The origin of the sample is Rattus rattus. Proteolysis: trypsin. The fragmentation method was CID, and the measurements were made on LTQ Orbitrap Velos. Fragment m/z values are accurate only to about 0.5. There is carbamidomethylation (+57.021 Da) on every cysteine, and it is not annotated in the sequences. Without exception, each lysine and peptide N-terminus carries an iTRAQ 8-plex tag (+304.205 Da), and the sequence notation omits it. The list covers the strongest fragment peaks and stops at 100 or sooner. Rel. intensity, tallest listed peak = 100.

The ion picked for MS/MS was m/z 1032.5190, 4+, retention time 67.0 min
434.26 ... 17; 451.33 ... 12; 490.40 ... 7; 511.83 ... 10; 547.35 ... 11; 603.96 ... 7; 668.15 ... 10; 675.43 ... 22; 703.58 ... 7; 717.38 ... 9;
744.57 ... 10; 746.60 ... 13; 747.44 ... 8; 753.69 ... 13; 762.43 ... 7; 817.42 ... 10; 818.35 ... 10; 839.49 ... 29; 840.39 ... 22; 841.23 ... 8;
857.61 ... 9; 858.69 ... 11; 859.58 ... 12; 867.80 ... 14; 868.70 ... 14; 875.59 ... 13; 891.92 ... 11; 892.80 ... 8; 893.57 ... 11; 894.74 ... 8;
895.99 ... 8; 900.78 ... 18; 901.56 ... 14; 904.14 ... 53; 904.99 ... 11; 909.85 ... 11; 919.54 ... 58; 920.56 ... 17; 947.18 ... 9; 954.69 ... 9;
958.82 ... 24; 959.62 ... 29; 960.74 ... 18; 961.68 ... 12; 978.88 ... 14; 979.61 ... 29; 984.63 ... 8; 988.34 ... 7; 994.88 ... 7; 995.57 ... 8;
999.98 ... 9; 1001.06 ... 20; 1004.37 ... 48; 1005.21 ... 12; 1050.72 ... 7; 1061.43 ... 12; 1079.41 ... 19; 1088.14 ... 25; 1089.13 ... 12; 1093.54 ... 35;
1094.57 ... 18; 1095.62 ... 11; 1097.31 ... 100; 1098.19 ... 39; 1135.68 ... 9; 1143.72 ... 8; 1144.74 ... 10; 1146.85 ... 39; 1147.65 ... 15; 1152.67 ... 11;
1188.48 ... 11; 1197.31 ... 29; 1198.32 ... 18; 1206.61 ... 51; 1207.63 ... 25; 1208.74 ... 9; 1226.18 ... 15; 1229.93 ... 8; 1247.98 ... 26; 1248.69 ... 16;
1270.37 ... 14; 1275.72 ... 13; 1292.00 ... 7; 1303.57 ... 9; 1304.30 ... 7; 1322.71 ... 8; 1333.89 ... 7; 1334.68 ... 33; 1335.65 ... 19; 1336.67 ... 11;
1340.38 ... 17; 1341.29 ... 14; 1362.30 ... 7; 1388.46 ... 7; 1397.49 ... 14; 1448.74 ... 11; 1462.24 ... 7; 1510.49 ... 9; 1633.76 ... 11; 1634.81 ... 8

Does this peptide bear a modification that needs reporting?
Yes, it carries oxidation on M5 and oxidation on M31.

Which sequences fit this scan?
ELQAM[+15.9949]EALQNGQTTVEGSIEGQSAGAASHAM[+15.9949]IEK - 99%

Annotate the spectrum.
451.33: y1; 1135.68: y7; 703.58: y11^2; 839.49: y14^2; 904.14: y15^2; 1004.37: y17^2; 1097.31: y19^2; 1146.85: y20^2; 1197.31: y21^2; 1340.38: y24^2; 434.26: b1; 547.35: b2; 1093.54: b7; 1448.74: b10; 1633.76: b12; 675.43: b3 or y3-H2O; 1206.61: y8 or b8; 1334.68: y10 or b9; 1397.49: y25^2 or b24^2; 1094.57: b7+i; 1634.81: b12+i

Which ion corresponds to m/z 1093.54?
m/z: 1093.54 | Ion: b7 | Description: the first 7 residues (ELQAMEA), charge 1+

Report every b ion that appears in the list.
b1, b2, b7, b10 and b12.

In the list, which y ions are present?
y1, y7, y11, y14, y15, y17, y19, y20, y21 and y24.

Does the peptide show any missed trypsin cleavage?
Zero.